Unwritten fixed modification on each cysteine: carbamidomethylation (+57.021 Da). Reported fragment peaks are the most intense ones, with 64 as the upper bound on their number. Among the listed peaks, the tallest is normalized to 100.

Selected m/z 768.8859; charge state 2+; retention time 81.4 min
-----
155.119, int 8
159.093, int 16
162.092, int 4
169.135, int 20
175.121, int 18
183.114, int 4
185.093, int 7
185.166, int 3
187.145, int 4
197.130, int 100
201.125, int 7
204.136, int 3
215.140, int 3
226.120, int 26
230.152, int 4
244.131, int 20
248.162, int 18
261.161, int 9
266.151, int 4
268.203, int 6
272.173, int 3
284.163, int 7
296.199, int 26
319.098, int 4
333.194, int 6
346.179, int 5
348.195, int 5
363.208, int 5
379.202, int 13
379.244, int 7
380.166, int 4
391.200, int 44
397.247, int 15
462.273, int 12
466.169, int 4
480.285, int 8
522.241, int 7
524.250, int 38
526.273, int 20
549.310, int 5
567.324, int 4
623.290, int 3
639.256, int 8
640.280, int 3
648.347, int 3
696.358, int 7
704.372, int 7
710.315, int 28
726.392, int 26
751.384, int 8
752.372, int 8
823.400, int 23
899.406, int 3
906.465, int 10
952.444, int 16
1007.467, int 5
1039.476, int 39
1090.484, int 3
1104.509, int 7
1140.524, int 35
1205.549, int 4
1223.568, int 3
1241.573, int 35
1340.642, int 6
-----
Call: (+26.02)-LGVTTSEIADGYER (high, 85%)
Modifications: an acetaldehyde adduct on the N-terminus | Calculated mass: 1535.7468 Da | Precursor error: +6.8 ppm | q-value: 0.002 | Organism: Bombyx mori | Neutral mass: 1535.757 Da | Order not shown by the fragments: L1-G2, A9-D10, G11-E13
Annotation: 169.135 (a2), 175.121 (y1), 183.114 (int. VT-H2O), 197.130 (b2), 201.125 (int. VT), 268.203 (a3), 296.199 (b3), 397.247 (b4), 480.285 (b5-H2O), 524.250 (y4), 567.324 (b6-H2O), 696.358 (b7-H2O), 710.315 (y6), 823.400 (y7), 952.444 (y8), 1039.476 (y9), 1140.524 (y10), 1223.568 (y11-H2O), 1241.573 (y11), 1340.642 (y12)

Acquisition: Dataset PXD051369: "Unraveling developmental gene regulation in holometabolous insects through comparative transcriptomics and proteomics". Origin (species): Bombyx mori. Sample conditions: material: whole animal; time: egg, freshly laid (white); stage: egg. Protease for the digest: trypsin. These are HCD spectra acquired on Orbitrap Exploris 480.